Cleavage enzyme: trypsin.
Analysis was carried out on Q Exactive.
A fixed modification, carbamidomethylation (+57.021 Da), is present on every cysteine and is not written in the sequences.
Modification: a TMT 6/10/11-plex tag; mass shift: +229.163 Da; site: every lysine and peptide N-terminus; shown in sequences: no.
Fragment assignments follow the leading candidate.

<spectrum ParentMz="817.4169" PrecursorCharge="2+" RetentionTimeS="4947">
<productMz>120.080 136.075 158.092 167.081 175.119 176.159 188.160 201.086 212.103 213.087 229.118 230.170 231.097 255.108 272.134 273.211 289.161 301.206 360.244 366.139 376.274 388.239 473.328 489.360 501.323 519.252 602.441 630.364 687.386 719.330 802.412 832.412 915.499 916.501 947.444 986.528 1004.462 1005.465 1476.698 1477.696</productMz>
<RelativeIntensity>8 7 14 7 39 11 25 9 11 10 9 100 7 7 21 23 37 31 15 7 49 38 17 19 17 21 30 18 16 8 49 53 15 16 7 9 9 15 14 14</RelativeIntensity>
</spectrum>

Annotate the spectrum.
175.12 is y1, 289.16 is y2, 519.25 is y4, 719.33 is y6, 832.41 is y7, 947.44 is y8, 1004.46 is y9, 301.21 is b1, 388.24 is b2, 501.32 is b3, 630.36 is b4, 687.39 is b5, 802.41 is b6, 915.50 is b7, 986.53 is b8, 158.09 is y1-NH3, 272.13 is y2-NH3, 273.21 is a1, 360.24 is a2, 473.33 is a3, 201.09 is internal AE, 213.09 is internal ET-H2O, 229.12 is internal N(deam)L, 231.10 is internal ET, 230.17 is tag ion, 916.50 is b7 isotope

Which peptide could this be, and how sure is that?
1. ASLEGN(deam)LAETENR (confident, 99%)

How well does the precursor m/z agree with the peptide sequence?
Referenced to the computed m/z of 817.4152, the error is +2.1 ppm.